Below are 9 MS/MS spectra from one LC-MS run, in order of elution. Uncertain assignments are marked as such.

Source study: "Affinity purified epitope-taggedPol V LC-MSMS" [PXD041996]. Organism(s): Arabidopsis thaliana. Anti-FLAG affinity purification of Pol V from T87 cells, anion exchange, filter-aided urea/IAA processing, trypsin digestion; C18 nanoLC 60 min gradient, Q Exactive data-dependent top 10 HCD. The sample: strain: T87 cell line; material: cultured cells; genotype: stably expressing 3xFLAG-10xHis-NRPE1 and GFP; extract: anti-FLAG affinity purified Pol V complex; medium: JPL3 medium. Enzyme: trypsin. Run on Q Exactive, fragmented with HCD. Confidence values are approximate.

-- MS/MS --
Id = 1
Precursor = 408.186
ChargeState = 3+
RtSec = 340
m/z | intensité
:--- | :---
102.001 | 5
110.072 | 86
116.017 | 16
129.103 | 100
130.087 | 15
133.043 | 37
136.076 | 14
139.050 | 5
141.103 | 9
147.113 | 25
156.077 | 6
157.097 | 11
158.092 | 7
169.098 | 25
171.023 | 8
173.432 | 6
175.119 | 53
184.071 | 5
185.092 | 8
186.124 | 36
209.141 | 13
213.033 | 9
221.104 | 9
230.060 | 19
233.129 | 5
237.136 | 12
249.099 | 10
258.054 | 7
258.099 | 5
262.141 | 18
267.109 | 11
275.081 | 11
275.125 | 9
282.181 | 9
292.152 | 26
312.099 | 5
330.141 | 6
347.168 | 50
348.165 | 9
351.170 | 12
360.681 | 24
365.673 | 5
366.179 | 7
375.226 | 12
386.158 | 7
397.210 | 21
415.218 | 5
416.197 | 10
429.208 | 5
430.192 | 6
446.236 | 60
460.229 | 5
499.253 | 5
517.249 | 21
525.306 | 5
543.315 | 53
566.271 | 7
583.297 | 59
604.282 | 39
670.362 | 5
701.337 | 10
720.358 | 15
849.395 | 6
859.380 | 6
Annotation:
immonium H	110.072
internal-VG-CO	129.103
a1	133.043
internal-VG	157.097
y1-NH3	158.092
y1	175.119
internal-HV-CO	209.141
internal-HV	237.136
internal-EH-H2O	249.099
b2-NH3	258.054
internal-EH	267.109
b2	275.081
internal-HH	275.125
y5^2+	292.152
y3-NH3	330.141
y3	347.168
internal-VEH-H2O	348.165
y6^2+	360.681
internal-VEH	366.179
y7-H2O^2+	416.197
y4-NH3	429.208
y4	446.236
y5-NH3	566.271
y5	583.297
y6	720.358
y7	849.395
Best hit: C[Carbamidomethyl]NVEHHVGDR
Match confidence: 0.99

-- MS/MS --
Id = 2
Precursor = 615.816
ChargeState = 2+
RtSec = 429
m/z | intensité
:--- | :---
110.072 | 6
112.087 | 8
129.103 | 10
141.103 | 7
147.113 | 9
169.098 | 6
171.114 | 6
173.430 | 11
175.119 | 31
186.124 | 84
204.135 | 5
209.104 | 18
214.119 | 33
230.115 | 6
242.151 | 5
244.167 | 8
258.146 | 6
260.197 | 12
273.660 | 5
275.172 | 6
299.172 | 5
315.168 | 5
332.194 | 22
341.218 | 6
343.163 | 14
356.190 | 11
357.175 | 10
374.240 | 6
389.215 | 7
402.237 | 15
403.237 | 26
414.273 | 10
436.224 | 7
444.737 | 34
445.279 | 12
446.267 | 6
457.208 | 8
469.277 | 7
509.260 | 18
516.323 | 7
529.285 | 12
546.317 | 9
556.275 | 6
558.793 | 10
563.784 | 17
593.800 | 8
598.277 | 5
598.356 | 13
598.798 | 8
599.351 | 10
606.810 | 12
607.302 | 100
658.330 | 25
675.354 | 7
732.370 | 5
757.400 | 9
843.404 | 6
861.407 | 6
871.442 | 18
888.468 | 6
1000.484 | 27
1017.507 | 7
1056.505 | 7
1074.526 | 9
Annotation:
immonium R-NH3	112.087
y1	175.119
a2	186.124
b2	214.119
a3	315.168
b3	343.163
y7-NH3^2+	436.224
y7^2+	444.737
b4	457.208
y8^2+	509.260
y4-NH3	529.285
y4	546.317
b5	556.275
y9^2+	558.793
prec-H2O^2+	606.810
prec-NH3^2+	607.302
y5-NH3	658.330
y5	675.354
y6-NH3	757.400
y7-NH3	871.442
y7	888.468
y8-NH3	1000.484
y8	1017.507
b9	1056.505
Best hit: NVENVETNRR
Match confidence: 0.99

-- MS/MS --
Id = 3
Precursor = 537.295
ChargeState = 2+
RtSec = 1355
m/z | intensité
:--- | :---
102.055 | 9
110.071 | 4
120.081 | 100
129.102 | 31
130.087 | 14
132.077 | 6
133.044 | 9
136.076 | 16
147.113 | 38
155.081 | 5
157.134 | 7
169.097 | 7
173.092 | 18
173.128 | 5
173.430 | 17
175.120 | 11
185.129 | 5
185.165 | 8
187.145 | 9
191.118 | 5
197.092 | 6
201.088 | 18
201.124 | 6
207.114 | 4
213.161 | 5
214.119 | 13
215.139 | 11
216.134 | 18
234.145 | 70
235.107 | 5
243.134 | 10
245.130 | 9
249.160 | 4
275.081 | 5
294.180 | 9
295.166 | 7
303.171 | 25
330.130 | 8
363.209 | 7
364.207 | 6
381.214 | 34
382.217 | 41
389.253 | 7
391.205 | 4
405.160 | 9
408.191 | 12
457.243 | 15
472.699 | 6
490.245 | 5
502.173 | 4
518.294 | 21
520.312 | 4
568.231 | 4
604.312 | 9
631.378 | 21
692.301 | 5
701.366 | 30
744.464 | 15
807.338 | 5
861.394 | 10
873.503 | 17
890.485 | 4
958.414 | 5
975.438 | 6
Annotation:
immonium E	102.055
a2	173.092
y1	175.120
b2	201.088
b3	330.130
y3	389.253
y4	518.294
y5	631.378
y6	744.464
y7	873.503
Best hit: AEELIETLR
Match confidence: 0.99

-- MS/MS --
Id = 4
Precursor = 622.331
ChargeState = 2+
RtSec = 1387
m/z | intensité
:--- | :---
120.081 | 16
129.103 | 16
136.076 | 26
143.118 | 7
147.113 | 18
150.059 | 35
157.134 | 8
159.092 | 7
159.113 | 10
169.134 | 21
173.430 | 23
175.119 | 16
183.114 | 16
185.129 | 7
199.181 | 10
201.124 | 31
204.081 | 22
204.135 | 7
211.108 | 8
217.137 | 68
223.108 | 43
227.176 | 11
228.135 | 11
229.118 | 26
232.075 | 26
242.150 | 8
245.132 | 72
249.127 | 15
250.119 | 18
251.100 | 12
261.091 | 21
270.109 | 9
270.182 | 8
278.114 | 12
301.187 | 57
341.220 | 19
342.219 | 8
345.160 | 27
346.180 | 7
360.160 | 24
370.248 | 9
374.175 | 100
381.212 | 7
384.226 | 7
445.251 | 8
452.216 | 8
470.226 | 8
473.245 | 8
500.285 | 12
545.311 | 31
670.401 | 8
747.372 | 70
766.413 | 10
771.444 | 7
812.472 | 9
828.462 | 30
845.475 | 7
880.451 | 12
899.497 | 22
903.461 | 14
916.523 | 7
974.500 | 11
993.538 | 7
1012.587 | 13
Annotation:
y1	175.119
a2	204.081
b2	232.075
b3	345.160
y4	500.285
y6	670.401
y7	771.444
y8	828.462
y9	899.497
y10	1012.587
Best hit: C[Carbamidomethyl]ALAGTGLPIDR
Match confidence: 0.90

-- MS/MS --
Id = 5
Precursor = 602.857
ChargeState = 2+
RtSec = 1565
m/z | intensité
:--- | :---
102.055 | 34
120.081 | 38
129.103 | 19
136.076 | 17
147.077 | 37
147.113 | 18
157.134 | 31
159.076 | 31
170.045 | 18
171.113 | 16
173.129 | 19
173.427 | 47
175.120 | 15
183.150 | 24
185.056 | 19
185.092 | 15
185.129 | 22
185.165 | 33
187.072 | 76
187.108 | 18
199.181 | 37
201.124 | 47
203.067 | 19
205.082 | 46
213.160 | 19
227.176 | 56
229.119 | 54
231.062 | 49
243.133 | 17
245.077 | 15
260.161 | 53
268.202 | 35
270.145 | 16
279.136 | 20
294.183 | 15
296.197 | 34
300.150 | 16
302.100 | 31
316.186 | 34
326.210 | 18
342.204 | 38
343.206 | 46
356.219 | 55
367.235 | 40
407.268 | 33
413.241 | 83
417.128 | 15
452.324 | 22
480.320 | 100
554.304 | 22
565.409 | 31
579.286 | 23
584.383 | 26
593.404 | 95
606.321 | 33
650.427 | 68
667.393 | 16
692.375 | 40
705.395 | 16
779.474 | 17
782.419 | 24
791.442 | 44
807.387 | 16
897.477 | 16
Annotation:
a2	185.165
y2	187.108
b2	213.160
y3	343.206
y5	554.304
y6	667.393
y7	782.419
Best hit: LVPIDLPNRPA
Match confidence: 0.80

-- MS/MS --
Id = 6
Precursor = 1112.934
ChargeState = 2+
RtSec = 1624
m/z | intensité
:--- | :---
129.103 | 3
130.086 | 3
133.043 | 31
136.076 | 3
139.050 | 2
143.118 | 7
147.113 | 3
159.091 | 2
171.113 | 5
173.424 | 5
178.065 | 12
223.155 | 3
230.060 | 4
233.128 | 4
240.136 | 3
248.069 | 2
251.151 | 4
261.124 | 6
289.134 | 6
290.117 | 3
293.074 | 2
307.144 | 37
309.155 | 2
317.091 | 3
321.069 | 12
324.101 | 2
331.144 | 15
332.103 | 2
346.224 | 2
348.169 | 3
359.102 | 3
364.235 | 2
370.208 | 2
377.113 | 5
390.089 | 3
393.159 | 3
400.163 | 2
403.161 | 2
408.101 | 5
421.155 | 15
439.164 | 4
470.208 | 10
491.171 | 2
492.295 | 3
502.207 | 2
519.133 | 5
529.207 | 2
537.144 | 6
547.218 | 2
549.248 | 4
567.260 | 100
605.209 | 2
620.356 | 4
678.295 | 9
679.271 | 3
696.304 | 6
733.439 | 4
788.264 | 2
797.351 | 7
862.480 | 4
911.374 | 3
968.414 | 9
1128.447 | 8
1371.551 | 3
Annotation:
y1-H2O	129.103
y1-NH3	130.086
immonium C(cam)	133.043
immonium Y	136.076
a2	143.118
y1	147.113
immonium W	159.091
b2	171.113
internal-C[Carbamidomethyl]S-H2O	230.060
internal-PY-CO	233.128
internal-C[Carbamidomethyl]S	248.069
internal-PY	261.124
y2-H2O	289.134
y2-NH3	290.117
internal-C[Carbamidomethyl]C[Carbamidomethyl]-CO	293.074
y2	307.144
internal-C[Carbamidomethyl]C[Carbamidomethyl]	321.069
internal-YC[Carbamidomethyl]	324.101
b3	331.144
internal-C[Carbamidomethyl]GN	332.103
internal-C[Carbamidomethyl]SE-H2O	359.102
internal-C[Carbamidomethyl]SE	377.113
internal-C[Carbamidomethyl]C[Carbamidomethyl]S-H2O	390.089
internal-C[Carbamidomethyl]C[Carbamidomethyl]S	408.101
internal-PYC[Carbamidomethyl]	421.155
y3	470.208
b4	491.171
internal-C[Carbamidomethyl]C[Carbamidomethyl]SE	537.144
y4-H2O	549.248
y4	567.260
y5-H2O	678.295
y5-NH3	679.271
y5	696.304
y6	797.351
y8	968.414
y9	1128.447
y11	1371.551
Best hit: GLC[Carbamidomethyl]C[Carbamidomethyl]SEFGWC[Carbamidomethyl]GNTEPYC[Carbamidomethyl]K
Match confidence: 0.99

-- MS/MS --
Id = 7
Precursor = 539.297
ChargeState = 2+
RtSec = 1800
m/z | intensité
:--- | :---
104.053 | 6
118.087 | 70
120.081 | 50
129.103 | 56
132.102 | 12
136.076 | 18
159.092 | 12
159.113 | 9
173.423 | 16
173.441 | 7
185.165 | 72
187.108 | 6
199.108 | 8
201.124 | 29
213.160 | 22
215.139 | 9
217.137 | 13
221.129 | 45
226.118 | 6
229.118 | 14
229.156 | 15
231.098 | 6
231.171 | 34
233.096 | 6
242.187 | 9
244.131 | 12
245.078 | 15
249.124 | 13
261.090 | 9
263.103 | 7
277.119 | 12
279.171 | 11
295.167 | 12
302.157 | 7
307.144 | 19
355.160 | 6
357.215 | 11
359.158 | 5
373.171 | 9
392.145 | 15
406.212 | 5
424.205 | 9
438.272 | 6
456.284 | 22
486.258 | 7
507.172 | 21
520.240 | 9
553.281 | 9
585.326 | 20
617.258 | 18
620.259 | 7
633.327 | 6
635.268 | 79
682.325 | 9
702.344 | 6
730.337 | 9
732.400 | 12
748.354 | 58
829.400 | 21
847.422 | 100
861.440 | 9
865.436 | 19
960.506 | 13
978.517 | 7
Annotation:
y1	118.087
immonium F	120.081
a2	185.165
b2	213.160
y2	231.171
internal-KDE-H2O	355.160
internal-LKD	357.215
internal-KDE	373.171
internal-DEF	392.145
b4-H2O	438.272
b4	456.284
internal-LKDE	486.258
internal-DEFD	507.172
internal-KDEF	520.240
b5	585.326
b6	732.400
b7	847.422
y7	865.436
b8	960.506
y8	978.517
Best hit: VLKDEFDLV
Match confidence: 0.99

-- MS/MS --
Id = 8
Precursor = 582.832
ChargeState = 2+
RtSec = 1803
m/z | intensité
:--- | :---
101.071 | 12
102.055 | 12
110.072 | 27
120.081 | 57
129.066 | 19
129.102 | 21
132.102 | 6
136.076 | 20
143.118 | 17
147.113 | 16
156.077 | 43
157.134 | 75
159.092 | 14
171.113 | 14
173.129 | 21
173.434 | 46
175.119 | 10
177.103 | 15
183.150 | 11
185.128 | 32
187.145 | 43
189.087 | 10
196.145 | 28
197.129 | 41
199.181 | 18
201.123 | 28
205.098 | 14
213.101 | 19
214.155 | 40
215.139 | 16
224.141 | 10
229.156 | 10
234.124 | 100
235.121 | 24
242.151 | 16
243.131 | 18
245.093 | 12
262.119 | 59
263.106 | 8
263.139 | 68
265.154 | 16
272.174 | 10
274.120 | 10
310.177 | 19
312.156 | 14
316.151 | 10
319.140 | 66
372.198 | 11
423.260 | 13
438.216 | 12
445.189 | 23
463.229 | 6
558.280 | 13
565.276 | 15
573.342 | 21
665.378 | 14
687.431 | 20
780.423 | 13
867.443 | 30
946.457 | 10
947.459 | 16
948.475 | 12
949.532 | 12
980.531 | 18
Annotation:
immonium E	102.055
y1-H2O	129.102
immonium Y	136.076
y1	147.113
a2	157.134
b2	185.128
y2	310.177
y3	423.260
y5	665.378
y6	780.423
y7	867.443
y8	980.531
Best hit: AILSDIEIYK
Match confidence: 0.95

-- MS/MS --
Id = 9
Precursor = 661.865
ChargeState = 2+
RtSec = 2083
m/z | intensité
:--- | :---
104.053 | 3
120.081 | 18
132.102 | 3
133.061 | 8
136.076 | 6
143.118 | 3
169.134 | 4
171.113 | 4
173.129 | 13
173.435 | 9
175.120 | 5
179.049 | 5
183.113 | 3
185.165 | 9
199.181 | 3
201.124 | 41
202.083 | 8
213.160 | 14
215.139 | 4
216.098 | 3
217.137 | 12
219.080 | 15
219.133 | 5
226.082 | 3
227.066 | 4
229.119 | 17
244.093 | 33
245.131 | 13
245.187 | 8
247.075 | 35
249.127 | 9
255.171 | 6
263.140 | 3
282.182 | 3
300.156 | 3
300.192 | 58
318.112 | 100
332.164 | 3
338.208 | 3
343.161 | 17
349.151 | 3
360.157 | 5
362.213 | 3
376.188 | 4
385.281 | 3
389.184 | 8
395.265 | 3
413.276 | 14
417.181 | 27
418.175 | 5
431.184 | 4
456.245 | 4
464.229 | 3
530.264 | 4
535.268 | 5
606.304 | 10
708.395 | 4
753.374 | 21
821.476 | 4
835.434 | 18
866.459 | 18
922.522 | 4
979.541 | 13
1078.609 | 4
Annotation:
immonium Y	136.076
a2	201.124
b2	229.119
b3	300.156
y6	708.395
y7	821.476
y8	922.522
Best hit: LDATTLADYLVK
Match confidence: 0.55